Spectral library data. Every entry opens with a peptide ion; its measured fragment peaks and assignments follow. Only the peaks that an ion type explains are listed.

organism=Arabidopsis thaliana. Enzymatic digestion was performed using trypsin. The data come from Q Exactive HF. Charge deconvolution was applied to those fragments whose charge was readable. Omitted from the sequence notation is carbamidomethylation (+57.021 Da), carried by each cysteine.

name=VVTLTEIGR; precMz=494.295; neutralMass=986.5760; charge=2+
	mass=102.0554, height=104 imm. E
	mass=171.1492, height=596 a2
	mass=175.1192, height=386 y1
	mass=199.1441, height=324 b2
	mass=575.3145, height=335 y5
	mass=688.3986, height=127 y6
	mass=789.4448, height=999 y7
//
Probability: 0.98

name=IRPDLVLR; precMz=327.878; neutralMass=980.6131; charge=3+
	mass=70.0658, height=162 imm. P
	mass=72.0813, height=541 imm. V
	mass=86.0969, height=793 imm. L/I
	mass=112.0872, height=19 imm. R-NH3
	mass=158.0925, height=19 y1-NH3
	mass=175.1190, height=330 y1
	mass=185.1654, height=72 LV-CO internal
	mass=194.1398, height=55 y3^2
	mass=213.0866, height=76 PD internal
	mass=213.1591, height=37 LV internal
	mass=241.6400, height=86 b4^2
	mass=253.1655, height=296 b2-NH3
	mass=270.1922, height=112 b2
	mass=271.1750, height=90 y2-NH3
	mass=288.2027, height=999 y2
	mass=356.7207, height=55 y6^2
	mass=369.1870, height=47 RPD internal
	mass=387.2706, height=483 y3
	mass=426.2628, height=14 y7-NH3^2
	mass=482.2718, height=883 b4
	mass=500.3586, height=67 y4
	mass=567.3604, height=202 a5
	mass=595.3553, height=365 b5
	mass=615.3840, height=71 y5
	mass=694.4246, height=10 b6
	mass=868.5329, height=292 y7
//
Probability: 0.99

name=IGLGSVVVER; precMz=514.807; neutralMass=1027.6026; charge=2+
	mass=72.0813, height=139 imm. V
	mass=84.0451, height=45 imm. E-H2O
	mass=86.0969, height=999 imm. L/I
	mass=143.1172, height=88 a2
	mass=171.1125, height=132 b2
	mass=175.1188, height=128 y1
	mass=298.2120, height=39 VVV internal
	mass=403.2318, height=37 y3
	mass=502.3030, height=82 y4
	mass=505.7983, height=38 prec-H2O^2
	mass=601.3677, height=40 y5
	mass=688.3973, height=92 y6
	mass=745.4199, height=280 y7
	mass=858.5034, height=54 y8
	mass=915.5259, height=233 y9
//
Probability: 0.99

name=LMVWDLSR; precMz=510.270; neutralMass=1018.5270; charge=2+
	mass=72.0814, height=238 imm. V
	mass=86.0969, height=899 imm. L/I
	mass=104.0530, height=63 imm. M
	mass=159.0916, height=401 imm. W
	mass=173.1283, height=543 LS-CO internal
	mass=175.1194, height=165 y1
	mass=201.1230, height=198 LS internal
	mass=217.1368, height=999 a2
	mass=229.1180, height=46 DL internal
	mass=245.1317, height=746 b2
	mass=262.1507, height=48 y2
	mass=286.1532, height=60 VW internal
	mass=344.1993, height=38 b3
	mass=375.2353, height=272 y3
	mass=490.2613, height=360 y4
	mass=676.3414, height=904 y5
	mass=775.4094, height=986 y6
	mass=906.4504, height=209 y7
//
Probability: 0.99

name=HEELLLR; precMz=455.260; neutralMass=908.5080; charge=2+
	mass=84.0449, height=46 imm. E-H2O
	mass=86.0969, height=737 imm. L/I
	mass=102.0552, height=68 imm. E
	mass=110.0716, height=999 imm. H
	mass=158.0914, height=43 y1-NH3
	mass=175.1189, height=213 y1
	mass=239.1135, height=152 a2
	mass=249.0983, height=79 b2-H2O
	mass=267.1086, height=261 b2
	mass=271.1764, height=41 y2-NH3
	mass=288.2036, height=45 y2
	mass=509.2393, height=42 b4
	mass=514.3702, height=81 y4
	mass=643.4142, height=280 y5
	mass=772.4556, height=335 y6
//
Probability: 0.99

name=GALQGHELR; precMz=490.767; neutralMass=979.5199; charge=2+
	mass=84.0451, height=47 imm. E-H2O
	mass=86.0969, height=999 imm. L/I
	mass=101.0714, height=184 a2
	mass=110.0718, height=104 imm. H
	mass=129.0655, height=84 b2
	mass=175.1192, height=343 y1
	mass=242.1497, height=238 b3
	mass=277.6574, height=45 y4^2
	mass=288.2022, height=151 y2
	mass=361.1903, height=119 y6-H2O^2
	mass=370.1944, height=117 y6^2
	mass=409.2188, height=93 b5-H2O
	mass=417.2484, height=58 y3
	mass=462.2568, height=67 y8^2
	mass=481.7652, height=67 prec-H2O^2
	mass=554.3062, height=122 y4
	mass=611.3265, height=612 y5
	mass=722.3574, height=201 y6-NH3
	mass=739.3860, height=319 y6
	mass=852.4666, height=361 y7
	mass=980.5276, height=821 prec
//
Probability: 0.99